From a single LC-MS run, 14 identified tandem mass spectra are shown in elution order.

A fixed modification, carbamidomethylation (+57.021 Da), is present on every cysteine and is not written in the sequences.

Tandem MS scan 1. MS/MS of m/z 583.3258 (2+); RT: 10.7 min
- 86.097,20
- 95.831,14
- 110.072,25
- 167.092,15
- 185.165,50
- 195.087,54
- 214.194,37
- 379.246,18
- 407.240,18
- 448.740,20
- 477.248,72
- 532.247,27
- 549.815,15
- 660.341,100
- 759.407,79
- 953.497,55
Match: VIGHVGEGNRK 90%
Molecular formula: C49H84N18O15
Monoisotopic mass: 1164.6364 Da
Cleavages seen: 4 of 10
Order not shown by the fragments: V1-I2, G6-K11
Assignments: 660.341 [y6], 759.407 [y7], 477.248 [y9^2+], 953.497 [y9], 195.087 [internal-GH], 185.165 [a2], 110.072 [imm H], 448.740 [y8^2+], 86.097 [imm L/I], 379.246 [a4], 407.240 [b4], 167.092 [internal-GH-CO]

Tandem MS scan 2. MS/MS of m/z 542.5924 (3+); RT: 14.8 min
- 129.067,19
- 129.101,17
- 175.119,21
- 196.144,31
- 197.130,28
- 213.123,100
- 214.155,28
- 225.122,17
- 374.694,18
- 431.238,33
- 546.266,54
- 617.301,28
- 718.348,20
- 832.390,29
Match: QIQTGEHNTADANAR 90%
Molecular formula: C64H104N24O26
Monoisotopic mass: 1624.7554 Da
Cleavages seen: 6 of 14
Protein: Uncharacterized protein (DPMN_185132, A0A9D4DLL6)
Protein's organism: Dreissena polymorpha
Order not shown by the fragments: Q1-H7, A12-A14
Assignments: 546.266 [y5], 431.238 [y4], 832.390 [y8], 617.301 [y6], 214.155 [a2], 175.119 [y1], 718.348 [y7], 225.122 [b2-NH3]

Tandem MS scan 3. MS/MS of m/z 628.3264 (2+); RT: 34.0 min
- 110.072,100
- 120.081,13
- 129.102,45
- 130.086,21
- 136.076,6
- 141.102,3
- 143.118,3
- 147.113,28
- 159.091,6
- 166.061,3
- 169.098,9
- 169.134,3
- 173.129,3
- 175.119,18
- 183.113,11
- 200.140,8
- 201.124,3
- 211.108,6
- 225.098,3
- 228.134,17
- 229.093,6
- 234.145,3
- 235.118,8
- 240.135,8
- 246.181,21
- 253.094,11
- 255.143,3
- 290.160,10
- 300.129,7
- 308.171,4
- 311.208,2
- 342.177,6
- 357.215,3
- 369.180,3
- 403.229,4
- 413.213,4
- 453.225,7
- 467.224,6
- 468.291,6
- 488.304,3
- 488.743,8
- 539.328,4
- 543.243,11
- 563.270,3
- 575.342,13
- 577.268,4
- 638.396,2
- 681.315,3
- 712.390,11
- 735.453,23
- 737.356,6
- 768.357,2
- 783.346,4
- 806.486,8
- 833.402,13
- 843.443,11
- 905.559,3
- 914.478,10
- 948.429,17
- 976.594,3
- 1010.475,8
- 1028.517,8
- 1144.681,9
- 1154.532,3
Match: LNNAM[Oxidation]HALEVK 98%
Molecular formula: C53H90N16O17S
Monoisotopic mass: 1254.6391 Da
Cleavages seen: 6 of 10
Protein: C1q domain-containing protein (DPMN_192711, A0A9D3Y575)
Protein's organism: Dreissena polymorpha
Order not shown by the fragments: L1-N2, M5-A7, L8-E9
Assignments: 110.072 [imm H], 129.102 [y1-H2O], 147.113 [y1], 246.181 [y2], 130.086 [y1-NH3], 228.134 [b2], 843.443 [y7], 914.478 [y8], 1010.475 [b9], 1028.517 [y9], 200.140 [a2], 300.129 [internal-NNA], 229.093 [internal-NN], 211.108 [b2-NH3], 342.177 [b3], 413.213 [b4], 563.270 [y10-NH3^2+], 357.215 [y3-H2O], 488.304 [y4]
Looks chimeric with: GLHDSVEDIDR [z=2] - 175.119 [y1], 308.171 [b3], 403.229 [y3], 833.402 [y7], 948.429 [y8]

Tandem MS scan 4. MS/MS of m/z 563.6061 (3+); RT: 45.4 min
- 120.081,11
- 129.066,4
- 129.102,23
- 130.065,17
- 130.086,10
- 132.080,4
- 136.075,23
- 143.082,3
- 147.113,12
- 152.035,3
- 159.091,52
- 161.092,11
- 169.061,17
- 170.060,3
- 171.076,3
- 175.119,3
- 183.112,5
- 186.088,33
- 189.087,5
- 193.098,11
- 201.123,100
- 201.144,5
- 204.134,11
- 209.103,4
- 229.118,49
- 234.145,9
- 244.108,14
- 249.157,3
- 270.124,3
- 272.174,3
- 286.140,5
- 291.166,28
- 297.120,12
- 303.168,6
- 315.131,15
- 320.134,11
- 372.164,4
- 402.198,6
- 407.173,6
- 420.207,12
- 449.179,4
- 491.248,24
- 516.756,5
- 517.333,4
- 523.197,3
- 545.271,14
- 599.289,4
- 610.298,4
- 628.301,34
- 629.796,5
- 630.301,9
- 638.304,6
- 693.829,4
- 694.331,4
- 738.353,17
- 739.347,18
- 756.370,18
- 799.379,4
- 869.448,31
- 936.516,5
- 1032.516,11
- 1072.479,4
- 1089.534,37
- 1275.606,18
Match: VEGQWGYIQHAESGK 99%
Molecular formula: C75H109N21O24
Monoisotopic mass: 1687.7954 Da
Cleavages seen: 13 of 14
Protein: Uncharacterized protein (DPMN_089093, A0A9D4KVR5)
Protein's organism: Dreissena polymorpha
Order not shown by the fragments: V1-E2
Assignments: 201.123 [a2], 159.091 [imm W], 229.118 [b2], 1089.534 [y10], 628.301 [y6], 186.088 [internal-GQ], 869.448 [y8], 291.166 [y3], 491.248 [y5], 129.102 [y1-H2O], 136.075 [imm Y], 739.347 [y7-NH3], 756.370 [y7], 1275.606 [y11], 738.353 [y7-H2O], 315.131 [internal-EGQ], 545.271 [y10^2+], 244.108 [internal-WG], 147.113 [y1], 297.120 [internal-EGQ-H2O], 420.207 [y4], 1032.516 [y9], 204.134 [y2], 130.086 [y1-NH3], 638.304 [y11^2+], 402.198 [y4-H2O], 407.173 [internal-WGY], 516.756 [y9^2+], 629.796 [y11-NH3^2+], 286.140 [b3], 209.103 [internal-HA], 694.331 [y12-NH3^2+ isotope], 610.298 [y6-H2O], 372.164 [internal-GQW], 693.829 [y12-NH3^2+]

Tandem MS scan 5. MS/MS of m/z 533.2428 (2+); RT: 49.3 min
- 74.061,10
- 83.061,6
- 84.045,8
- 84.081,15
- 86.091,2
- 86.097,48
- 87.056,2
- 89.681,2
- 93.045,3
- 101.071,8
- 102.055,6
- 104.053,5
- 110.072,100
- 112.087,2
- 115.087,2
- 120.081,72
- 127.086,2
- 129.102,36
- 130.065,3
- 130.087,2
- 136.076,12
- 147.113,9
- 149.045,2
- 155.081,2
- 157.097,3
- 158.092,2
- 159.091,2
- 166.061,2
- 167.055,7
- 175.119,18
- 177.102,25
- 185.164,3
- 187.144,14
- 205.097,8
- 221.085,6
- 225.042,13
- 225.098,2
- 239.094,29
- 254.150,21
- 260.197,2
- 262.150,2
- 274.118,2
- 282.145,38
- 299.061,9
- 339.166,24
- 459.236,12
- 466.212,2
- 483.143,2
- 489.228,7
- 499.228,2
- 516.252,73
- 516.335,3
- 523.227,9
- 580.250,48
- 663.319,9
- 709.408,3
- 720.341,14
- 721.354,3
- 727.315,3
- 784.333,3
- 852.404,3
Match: [Gln->pyro-Glu]-QAVGFGGGM[Oxidation]SR 99%
Molecular formula: C44H68N14O15S
Monoisotopic mass: 1064.4709 Da
Cleavages seen: 7 of 10
Protein: Uncharacterized protein (DPMN_108715, A0A9D4K9F4)
Protein's organism: Dreissena polymorpha
Order not shown by the fragments: Q1-V3, G8-M9
Assignments: 516.252 [y6-CH4SO], 120.081 [imm F], 580.250 [y6], 282.145 [b3], 339.166 [b4], 254.150 [a3], 175.119 [y1], 720.341 [y8-CH4SO], 523.227 [y5], 663.319 [y7-CH4SO], 101.071 [imm Q], 84.045 [a1], 104.053 [imm M], 784.333 [y8], 727.315 [y7], 158.092 [y1-NH3], 155.081 [a2], 466.212 [y4], 262.150 [y2], 112.087 [imm R-NH3]

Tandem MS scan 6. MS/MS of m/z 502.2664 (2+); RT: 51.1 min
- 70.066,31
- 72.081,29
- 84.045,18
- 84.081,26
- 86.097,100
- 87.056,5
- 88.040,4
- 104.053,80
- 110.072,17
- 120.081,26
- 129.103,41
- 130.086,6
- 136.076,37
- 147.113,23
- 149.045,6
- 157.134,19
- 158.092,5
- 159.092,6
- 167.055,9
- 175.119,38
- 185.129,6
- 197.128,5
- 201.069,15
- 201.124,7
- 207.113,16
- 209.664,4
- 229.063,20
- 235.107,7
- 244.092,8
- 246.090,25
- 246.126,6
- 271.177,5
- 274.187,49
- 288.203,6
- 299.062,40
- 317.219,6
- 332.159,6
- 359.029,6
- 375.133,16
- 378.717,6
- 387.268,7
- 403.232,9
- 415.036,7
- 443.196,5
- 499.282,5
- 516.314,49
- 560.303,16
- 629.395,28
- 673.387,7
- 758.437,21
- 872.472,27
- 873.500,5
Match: MNEILEVR 99%
Molecular formula: C42H74N12O14S
Monoisotopic mass: 1002.5168 Da
Cleavages seen: 7 of 7
Protein: ABC transmembrane type-1 domain-containing protein (DPMN_022706, A0A9D4NKT4)
Protein's organism: Dreissena polymorpha
Order not shown by the fragments: none
Assignments: 86.097 [imm L/I], 104.053 [imm M], 274.187 [y2], 516.314 [y4], 175.119 [y1], 72.081 [imm V], 629.395 [y5], 872.472 [y7], 246.090 [b2], 758.437 [y6], 229.063 [b2-NH3], 84.045 [imm E-H2O], 375.133 [b3], 403.232 [y3], 244.092 [internal-NE], 87.056 [imm N], 158.092 [y1-NH3], 499.282 [y4-NH3]

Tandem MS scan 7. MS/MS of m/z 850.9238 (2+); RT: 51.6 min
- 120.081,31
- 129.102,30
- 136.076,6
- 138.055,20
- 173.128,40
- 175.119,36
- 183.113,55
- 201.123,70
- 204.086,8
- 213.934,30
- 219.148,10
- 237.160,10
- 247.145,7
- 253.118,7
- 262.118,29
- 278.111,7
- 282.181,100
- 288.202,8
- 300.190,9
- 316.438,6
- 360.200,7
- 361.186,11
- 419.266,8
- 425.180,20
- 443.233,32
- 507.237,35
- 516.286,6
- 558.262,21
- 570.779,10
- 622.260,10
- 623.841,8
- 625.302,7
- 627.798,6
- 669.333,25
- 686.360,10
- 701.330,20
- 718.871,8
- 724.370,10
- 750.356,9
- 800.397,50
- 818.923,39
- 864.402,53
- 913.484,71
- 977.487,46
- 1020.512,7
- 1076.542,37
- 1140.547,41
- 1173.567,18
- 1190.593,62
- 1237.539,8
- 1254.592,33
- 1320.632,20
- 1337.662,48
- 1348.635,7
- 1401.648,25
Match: VTVFNYINKDM[Oxidation]NAR 99%
Molecular formula: C74H117N21O23S
Monoisotopic mass: 1699.8352 Da
Cleavages seen: 11 of 13
Protein: Uncharacterized protein (DPMN_187041, A0A9D4I8P9)
Protein's organism: Dreissena polymorpha
Order not shown by the fragments: V1-T2, N12-A13
Assignments: 282.181 [b3-H2O], 913.484 [y8-CH4SO], 201.123 [b2], 1190.593 [y10-CH4SO], 183.113 [b2-H2O], 864.402 [y7], 800.397 [y7-CH4SO], 1337.662 [y11-CH4SO], 977.487 [y8], 1140.547 [y9], 173.128 [a2], 818.923 [prec-CH4SO^2+], 1076.542 [y9-CH4SO], 175.119 [y1], 507.237 [y4], 1254.592 [y10], 443.233 [y4-CH4SO], 120.081 [imm F], 262.118 [internal-FN], 669.333 [y11-CH4SO^2+], 1401.648 [y11], 558.262 [y5-CH4SO], 425.180 [internal-FNY], 701.330 [y11^2+], 361.186 [internal-VFN], 622.260 [y5], 724.370 [b6], 686.360 [y6-CH4SO], 219.148 [internal-VF-CO], 570.779 [y9^2+], 750.356 [y6], 300.190 [b3], 360.200 [y3], 278.111 [internal-NY], 247.145 [internal-VF], 627.798 [y10^2+], 136.076 [imm Y]

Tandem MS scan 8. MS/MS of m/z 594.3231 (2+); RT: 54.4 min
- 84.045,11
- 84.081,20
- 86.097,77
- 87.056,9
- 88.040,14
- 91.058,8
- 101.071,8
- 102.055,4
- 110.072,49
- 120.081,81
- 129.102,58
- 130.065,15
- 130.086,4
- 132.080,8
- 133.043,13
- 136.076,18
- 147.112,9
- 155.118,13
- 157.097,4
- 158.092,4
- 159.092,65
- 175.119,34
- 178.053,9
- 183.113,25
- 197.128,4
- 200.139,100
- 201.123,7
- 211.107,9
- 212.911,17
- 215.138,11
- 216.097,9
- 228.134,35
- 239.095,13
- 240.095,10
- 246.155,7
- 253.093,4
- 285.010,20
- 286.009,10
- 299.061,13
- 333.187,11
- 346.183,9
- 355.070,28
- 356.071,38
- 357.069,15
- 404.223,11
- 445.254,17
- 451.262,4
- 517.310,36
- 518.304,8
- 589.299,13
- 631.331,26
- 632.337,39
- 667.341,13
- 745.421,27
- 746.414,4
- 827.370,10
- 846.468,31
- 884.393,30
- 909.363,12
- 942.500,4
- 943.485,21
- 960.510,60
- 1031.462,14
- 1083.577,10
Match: NLNTLDLAGTR 99%
Molecular formula: C49H86N16O18
Monoisotopic mass: 1186.6306 Da
Cleavages seen: 8 of 10
Protein: Uncharacterized protein (DPMN_118365, A0A9D4GMZ2)
Protein's organism: Dreissena polymorpha
Order not shown by the fragments: N1-L2, G9-T10
Assignments: 200.139 [a2], 86.097 [imm L/I], 960.510 [y9], 632.337 [y6], 517.310 [y5], 228.134 [b2], 175.119 [y1], 846.468 [y8], 745.421 [y7], 943.485 [y9-NH3], 88.040 [imm D], 333.187 [y3], 404.223 [y4], 87.056 [a1], 211.107 [b2-NH3], 158.092 [y1-NH3], 942.500 [y9-H2O]
Looks chimeric with: GVFGCSEYIR [z=2] - 157.097 [b2], 667.341 [y5], 827.370 [y6], 884.393 [y7], 1031.462 [y8]

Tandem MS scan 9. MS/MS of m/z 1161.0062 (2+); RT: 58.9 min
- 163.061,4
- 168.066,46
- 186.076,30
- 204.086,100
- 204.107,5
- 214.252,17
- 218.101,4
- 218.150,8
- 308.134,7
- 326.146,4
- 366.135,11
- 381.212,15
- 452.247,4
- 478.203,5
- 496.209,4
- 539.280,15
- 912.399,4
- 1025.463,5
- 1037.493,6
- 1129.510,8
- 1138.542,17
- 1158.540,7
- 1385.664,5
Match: TSHSM[Oxidation]FGGDLNGGDNYLSAYAK 90%
Molecular formula: C99H145N27O36S
Monoisotopic mass: 2320.0066 Da
Cleavages seen: 7 of 21
Protein: Glucosylceramidase (DPMN_085471, A0A9D4BLY6)
Protein's organism: Dreissena polymorpha
Order not shown by the fragments: T1-H3, S4-D9, L10-N11, G12-L17, A21-K22
Assignments: 539.280 [y5], 381.212 [y3], 218.150 [y2], 308.134 [b3-H2O], 1158.540 [y11], 1385.664 [y13], 452.247 [y4], 326.146 [b3]

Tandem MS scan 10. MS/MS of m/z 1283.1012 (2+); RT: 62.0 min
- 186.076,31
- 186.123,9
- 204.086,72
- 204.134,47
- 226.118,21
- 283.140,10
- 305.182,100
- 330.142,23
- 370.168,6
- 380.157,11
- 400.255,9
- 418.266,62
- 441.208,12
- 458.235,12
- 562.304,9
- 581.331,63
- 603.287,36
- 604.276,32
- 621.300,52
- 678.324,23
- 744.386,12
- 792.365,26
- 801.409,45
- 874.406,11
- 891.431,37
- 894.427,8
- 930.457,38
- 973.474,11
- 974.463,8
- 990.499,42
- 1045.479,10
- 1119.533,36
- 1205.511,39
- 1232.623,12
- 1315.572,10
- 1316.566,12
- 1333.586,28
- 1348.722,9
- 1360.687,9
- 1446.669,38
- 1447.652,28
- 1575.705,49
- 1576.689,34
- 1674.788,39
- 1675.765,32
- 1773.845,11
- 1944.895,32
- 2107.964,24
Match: ASGNKYGNVVELQCDEGYYLTGK 99%
Molecular formula: C111H169N29O39S
Monoisotopic mass: 2564.1853 Da
Cleavages seen: 18 of 22
Protein: Sushi, von Willebrand factor type A, EGF and pentraxin domain-containing protein 1 (DPMN_082738, A0A9D3Y9T2)
Protein's organism: Dreissena polymorpha
Order not shown by the fragments: A1-N4, G22-K23
Assignments: 305.182 [y3], 581.331 [y5], 418.266 [y4], 621.300 [b6], 1575.705 [y13], 204.134 [y2], 801.409 [y7], 990.499 [b10], 1674.788 [y14], 1205.511 [y10], 930.457 [y8], 1446.669 [y12], 891.431 [b9], 1119.533 [b11], 603.287 [b6-H2O], 604.276 [b6-NH3], 1944.895 [y17], 1333.586 [y11], 792.365 [b8], 2107.964 [y18], 678.324 [b7], 330.142 [b4], 458.235 [b5], 744.386 [y6], 1232.623 [b12], 441.208 [b5-NH3], 1316.566 [y11-NH3], 874.406 [b9-NH3], 973.474 [b10-NH3], 1773.845 [y15], 1045.479 [y9], 1315.572 [y11-H2O], 186.123 [y2-H2O], 1360.687 [b13], 400.255 [y4-H2O]

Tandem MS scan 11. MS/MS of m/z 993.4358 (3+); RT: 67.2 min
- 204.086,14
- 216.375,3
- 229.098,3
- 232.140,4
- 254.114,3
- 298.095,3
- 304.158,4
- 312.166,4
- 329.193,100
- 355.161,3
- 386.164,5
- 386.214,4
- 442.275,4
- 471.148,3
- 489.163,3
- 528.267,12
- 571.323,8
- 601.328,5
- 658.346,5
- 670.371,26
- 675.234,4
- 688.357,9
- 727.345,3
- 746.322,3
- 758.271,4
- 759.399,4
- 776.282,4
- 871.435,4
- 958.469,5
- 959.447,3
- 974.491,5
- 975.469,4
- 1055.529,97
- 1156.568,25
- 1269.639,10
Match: GGDGSDWTGSCGTGGTAGQLTPSSNPMIPGR 90%
Molecular formula: C120H188N38O47S2
Monoisotopic mass: 2977.2930 Da
Cleavages seen: 12 of 30
Protein: Sushi domain-containing protein (DPMN_031693, A0A9D4RI95)
Protein's organism: Dreissena polymorpha
Order not shown by the fragments: G1-D6, G9-Q19, S24-N25, P26-M27, G30-R31
Assignments: 329.193 [y3], 1055.529 [y10], 670.371 [y6], 1156.568 [y11], 528.267 [y10^2+], 1269.639 [y12], 958.469 [y9], 386.164 [internal-PSSN], 312.166 [y3-NH3], 776.282 [b8], 871.435 [y8], 758.271 [b8-H2O], 675.234 [b7], 442.275 [y4], 232.140 [y2], 471.148 [b6-H2O], 489.163 [b6], 229.098 [internal-PM]

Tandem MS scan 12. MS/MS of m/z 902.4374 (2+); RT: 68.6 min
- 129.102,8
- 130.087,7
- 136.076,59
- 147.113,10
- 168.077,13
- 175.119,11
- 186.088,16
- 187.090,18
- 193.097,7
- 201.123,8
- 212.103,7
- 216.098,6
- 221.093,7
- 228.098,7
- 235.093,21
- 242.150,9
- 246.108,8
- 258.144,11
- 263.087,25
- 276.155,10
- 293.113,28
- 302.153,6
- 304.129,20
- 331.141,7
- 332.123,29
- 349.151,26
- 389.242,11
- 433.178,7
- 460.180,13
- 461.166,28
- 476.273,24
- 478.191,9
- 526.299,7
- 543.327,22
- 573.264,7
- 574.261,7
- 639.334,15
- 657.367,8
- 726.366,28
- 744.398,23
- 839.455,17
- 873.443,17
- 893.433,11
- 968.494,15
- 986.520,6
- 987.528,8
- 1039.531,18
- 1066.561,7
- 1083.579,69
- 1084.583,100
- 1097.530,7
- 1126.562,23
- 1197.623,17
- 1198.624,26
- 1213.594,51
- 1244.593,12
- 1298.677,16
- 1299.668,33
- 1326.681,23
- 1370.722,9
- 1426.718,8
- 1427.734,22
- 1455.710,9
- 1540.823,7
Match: QGYELSSAELSYSLEK 99%
Molecular formula: C79H122N18O30
Monoisotopic mass: 1802.8574 Da
Cleavages seen: 14 of 15
Protein: VWFD domain-containing protein (DPMN_105036, A0A9D4H8U5)
Protein's organism: Dreissena polymorpha
Order not shown by the fragments: Q1-G2
Assignments: 136.076 [imm Y], 1213.594 [y11], 332.123 [b3-NH3], 293.113 [internal-YE], 726.366 [y6], 461.166 [b4-NH3], 349.151 [b3], 476.273 [y4], 1126.562 [y10], 1326.681 [y12], 1039.531 [y9], 839.455 [y7], 186.088 [b2], 968.494 [y8], 639.334 [y5], 168.077 [b2-H2O], 460.180 [b4-H2O], 258.144 [y2-H2O], 389.242 [y3], 893.433 [prec-H2O^2+], 147.113 [y1], 276.155 [y2], 478.191 [b4], 1455.710 [y13], 129.102 [y1-H2O], 201.123 [internal-LS], 246.108 [internal-SSA], 221.093 [internal-GY], 331.141 [b3-H2O], 130.087 [y1-NH3], 573.264 [b5-H2O], 228.098 [internal-SSA-H2O], 193.097 [internal-GY-CO]
Looks chimeric with: MMLGATNPLESNPGTIR [z=2] - 175.119 [y1], 263.087 [b2], 543.327 [y5], 657.367 [y6], 744.398 [y7], 873.443 [y8], 986.520 [y9], 1083.579 [y10], 1197.623 [y11], 1298.677 [y12]

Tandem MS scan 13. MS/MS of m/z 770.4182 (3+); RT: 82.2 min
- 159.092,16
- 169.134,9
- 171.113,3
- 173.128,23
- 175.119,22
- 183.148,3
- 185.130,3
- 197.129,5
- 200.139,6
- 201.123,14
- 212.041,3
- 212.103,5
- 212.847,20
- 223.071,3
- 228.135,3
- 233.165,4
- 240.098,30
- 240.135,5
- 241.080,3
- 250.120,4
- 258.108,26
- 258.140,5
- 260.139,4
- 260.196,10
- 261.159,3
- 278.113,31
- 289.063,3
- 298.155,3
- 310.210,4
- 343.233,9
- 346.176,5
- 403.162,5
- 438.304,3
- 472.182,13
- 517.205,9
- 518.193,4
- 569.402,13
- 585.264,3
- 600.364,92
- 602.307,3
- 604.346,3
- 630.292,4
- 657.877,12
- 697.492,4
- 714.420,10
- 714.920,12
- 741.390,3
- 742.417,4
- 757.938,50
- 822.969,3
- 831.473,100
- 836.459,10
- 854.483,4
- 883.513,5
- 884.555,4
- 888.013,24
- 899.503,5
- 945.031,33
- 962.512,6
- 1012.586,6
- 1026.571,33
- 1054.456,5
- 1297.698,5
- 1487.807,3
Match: EQYNIFSIDGILSGQTVIRR 90%
Molecular formula: C102H165N29O32
Monoisotopic mass: 2308.2175 Da
Cleavages seen: 9 of 19
Protein: Fibrinogen C-terminal domain-containing protein (DPMN_051349, A0A9D4CHP6)
Protein's organism: Dreissena polymorpha
Order not shown by the fragments: E1-Q2, G10-R19
Assignments: 831.473 [y15^2+], 600.364 [y11^2+], 757.938 [y14^2+], 1026.571 [y18^2+], 945.031 [y17^2+], 278.113 [internal-YN], 240.098 [b2-H2O], 258.108 [b2], 888.013 [y16^2+], 173.128 [internal-SI-CO], 175.119 [y1], 201.123 [internal-SI], 714.920 [y13^2+ isotope], 657.877 [y12^2+], 714.420 [y13^2+], 517.205 [b4-H2O], 200.139 [internal-NI-CO], 1012.586 [y9-NH3], 403.162 [b3-H2O], 899.503 [y8-NH3], 518.193 [b4-NH3], 233.165 [internal-IF-CO], 250.120 [internal-YN-CO], 630.292 [b5-H2O], 241.080 [b2-NH3], 822.969 [y15-NH3^2+], 228.135 [internal-NI], 261.159 [internal-IF], 171.113 [internal-GI]

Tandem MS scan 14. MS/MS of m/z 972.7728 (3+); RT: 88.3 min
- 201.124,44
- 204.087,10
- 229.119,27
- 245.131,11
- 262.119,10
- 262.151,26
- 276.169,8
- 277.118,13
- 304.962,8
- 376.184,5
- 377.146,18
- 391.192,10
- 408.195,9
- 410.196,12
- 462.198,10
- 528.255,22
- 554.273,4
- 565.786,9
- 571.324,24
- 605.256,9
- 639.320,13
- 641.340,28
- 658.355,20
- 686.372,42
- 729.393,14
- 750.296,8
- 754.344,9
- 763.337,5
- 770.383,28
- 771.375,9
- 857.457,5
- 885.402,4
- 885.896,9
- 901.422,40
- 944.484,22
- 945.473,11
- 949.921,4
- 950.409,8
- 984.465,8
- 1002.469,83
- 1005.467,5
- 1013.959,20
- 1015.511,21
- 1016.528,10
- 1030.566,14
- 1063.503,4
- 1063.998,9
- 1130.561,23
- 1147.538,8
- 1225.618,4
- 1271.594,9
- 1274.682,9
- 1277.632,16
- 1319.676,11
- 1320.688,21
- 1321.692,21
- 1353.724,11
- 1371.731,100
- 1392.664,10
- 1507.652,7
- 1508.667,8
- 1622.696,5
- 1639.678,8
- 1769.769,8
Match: DLFNDWVKEFDDDFKTMELHESR 99%
Molecular formula: C130H186N32O43S
Monoisotopic mass: 2915.3072 Da
Cleavages seen: 19 of 22
Protein: SHSP domain-containing protein (DPMN_013538, A0A9D4S2L9)
Protein's organism: Dreissena polymorpha
Order not shown by the fragments: D1-L2, N4-D5, S22-R23
Assignments: 1002.469 [y8], 201.124 [a2], 901.422 [y7], 641.340 [y5], 770.383 [y6], 229.119 [b2], 262.151 [y2], 1130.561 [y9], 528.255 [y4], 1013.959 [y16^2+], 377.146 [internal-FND], 1277.632 [y10], 639.320 [y10^2+], 277.118 [internal-EF], 262.119 [internal-FN], 391.192 [y3], 1392.664 [y11], 605.256 [b5], 754.344 [y12^2+], 565.786 [y9^2+], 1063.998 [y17^2+ isotope], 885.896 [y14^2+ isotope], 1769.769 [y14], 1639.678 [b13], 984.465 [y8-H2O], 1147.538 [b9], 1508.667 [b12-NH3 isotope], 276.169 [internal-FK], 1507.652 [b12-NH3], 1005.467 [y16-NH3^2+], 376.184 [b3], 1622.696 [y13], 949.921 [y15^2+], 1063.503 [y17^2+], 885.402 [y14^2+]
Looks chimeric with: AMEAGGQTTFCLQMENMASQASPGIER [z=3] - 571.324 [y5], 658.355 [y6], 729.393 [y7], 944.484 [y9], 1015.511 [y10]

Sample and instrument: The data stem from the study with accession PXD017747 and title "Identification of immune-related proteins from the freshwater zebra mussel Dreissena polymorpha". Organism: Dreissena polymorpha. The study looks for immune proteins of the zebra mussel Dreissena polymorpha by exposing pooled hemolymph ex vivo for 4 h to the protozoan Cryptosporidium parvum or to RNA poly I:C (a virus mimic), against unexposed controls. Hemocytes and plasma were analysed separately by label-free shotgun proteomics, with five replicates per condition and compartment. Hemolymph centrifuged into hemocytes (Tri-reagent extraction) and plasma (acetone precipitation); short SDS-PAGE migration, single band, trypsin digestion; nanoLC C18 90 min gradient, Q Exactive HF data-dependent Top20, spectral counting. The enzyme used for digestion was trypsin. What were the spectra measured on? Q Exactive HF.